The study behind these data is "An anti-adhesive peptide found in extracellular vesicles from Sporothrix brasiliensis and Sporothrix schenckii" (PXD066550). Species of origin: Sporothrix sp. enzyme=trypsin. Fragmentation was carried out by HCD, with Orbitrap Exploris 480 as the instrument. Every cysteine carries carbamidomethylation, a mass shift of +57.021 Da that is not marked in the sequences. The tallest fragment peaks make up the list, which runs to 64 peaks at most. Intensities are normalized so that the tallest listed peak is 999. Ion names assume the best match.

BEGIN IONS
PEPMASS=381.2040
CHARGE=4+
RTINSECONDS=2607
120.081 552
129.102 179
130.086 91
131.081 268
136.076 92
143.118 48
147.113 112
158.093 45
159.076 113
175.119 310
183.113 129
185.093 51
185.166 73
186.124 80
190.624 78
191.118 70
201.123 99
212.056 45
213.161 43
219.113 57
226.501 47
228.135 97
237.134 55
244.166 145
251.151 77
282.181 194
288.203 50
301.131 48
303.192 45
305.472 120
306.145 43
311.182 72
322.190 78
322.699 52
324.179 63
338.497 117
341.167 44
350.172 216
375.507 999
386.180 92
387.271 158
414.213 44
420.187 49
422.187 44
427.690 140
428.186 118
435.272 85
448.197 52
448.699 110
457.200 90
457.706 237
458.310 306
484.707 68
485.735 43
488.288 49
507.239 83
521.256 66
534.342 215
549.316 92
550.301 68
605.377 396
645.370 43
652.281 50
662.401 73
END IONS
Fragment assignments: y(1) +K = 147.113, y(10)++ = 550.301, b(6) = 652.281, b(8)++ +FN = 457.200, y(1)-H2O = 129.102, y(1)-NH3 = 130.086, b(8)-H2O++ = 448.197, imm(F) = 120.081
Likeliest peptide: ERHDGGFNIVHLK, 0.90
Modifications: none
Error: +1.4 ppm
Explained intensity: 15%
Bonds covered: 4 of 12
Residues whose order the peaks leave open: E1-H3, D4-G6, F7-N8, I9-L12